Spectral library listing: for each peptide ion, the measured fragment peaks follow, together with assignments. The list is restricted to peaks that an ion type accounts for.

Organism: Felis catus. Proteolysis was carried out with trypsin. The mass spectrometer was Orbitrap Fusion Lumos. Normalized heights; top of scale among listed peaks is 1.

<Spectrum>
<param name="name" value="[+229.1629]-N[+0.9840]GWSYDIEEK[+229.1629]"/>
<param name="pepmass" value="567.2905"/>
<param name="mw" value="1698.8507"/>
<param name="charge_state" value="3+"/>
<mzs>102.0543 136.0750 230.1692 244.1566 279.0966 345.1960 376.2747 402.2183 487.3064 505.3171 560.3005 588.2956 616.3481 634.3593 647.3335 657.3176 675.3284 747.4433 838.3921 862.4692 953.4168</mzs>
<intensities>0.064 0.384 0.242 0.045 0.088 0.258 0.554 0.070 0.069 0.623 0.076 0.173 0.138 0.708 0.060 0.229 0.396 0.122 0.089 0.123 1.000</intensities>
<ion>"E immonium" "Y immonium" "intact tag" "y2-H2O^2" "int YD" "b1" "y1" "b2" "y2-H2O" "y2" "a3" "b3" "y3-H2O" "y3" "a4" "b4-H2O" "b4" "y4" "b5" "y5" "b6"</ion>
</Spectrum>
ID confidence: confident

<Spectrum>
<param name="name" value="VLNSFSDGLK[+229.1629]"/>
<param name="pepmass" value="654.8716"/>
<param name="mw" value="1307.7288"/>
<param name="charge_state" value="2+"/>
<mzs>120.0804 174.0867 184.0712 185.1643 202.0816 207.1120 213.1592 228.1339 230.1696 235.1068 297.1555 315.1656 327.2022 331.1395 349.1501 376.2750 396.2233 414.2343 482.7663 489.3586 546.3798 661.4061 730.4279 748.4379 877.4953 895.5053 964.5289 982.5361 1078.5732 1079.5531 1096.5785</mzs>
<intensities>0.131 0.064 0.040 0.366 0.144 0.050 0.217 0.086 0.147 0.038 0.046 0.047 0.098 0.066 0.125 0.542 0.043 0.038 0.028 0.122 0.776 0.424 0.088 1.000 0.030 0.386 0.051 0.279 0.028 0.048 0.231</intensities>
<ion>"F immonium" "int NS-CO" "int NS-H2O" "a2" "int NS" "int SF-CO" "b2" "int LN" "intact tag" "int SF" "int LNS-H2O" "int LNS" "b3" "int NSF-H2O" "int NSF" "y1" "b4-H2O" "b4" "y7-H2O^2" "y2" "y3" "y4" "y5-H2O" "y5" "y6-H2O" "y6" "y7-H2O" "y7" "y8-H2O" "y8-NH3" "y8"</ion>
</Spectrum>
ID confidence: confident

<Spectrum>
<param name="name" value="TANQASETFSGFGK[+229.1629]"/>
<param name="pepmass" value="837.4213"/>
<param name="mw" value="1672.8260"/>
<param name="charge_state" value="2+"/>
<mzs>173.0920 186.0872 230.1702 243.1087 287.1349 314.1459 376.2749 433.2973 486.2296 580.3654 637.3868 706.4106 724.4193 871.4865 972.5356 1101.5770 1188.6078 1259.6388</mzs>
<intensities>0.209 0.104 0.489 0.625 0.111 0.220 0.238 0.769 0.176 0.339 0.626 0.146 1.000 0.506 0.538 0.163 0.273 0.176</intensities>
<ion>"b2" "int AN" "intact tag" "int NQ" "b3" "int ANQ" "y1" "y2" "b5" "y3" "y4" "y5-H2O" "y5" "y6" "y7" "y8" "y9" "y10"</ion>
</Spectrum>
ID confidence: confident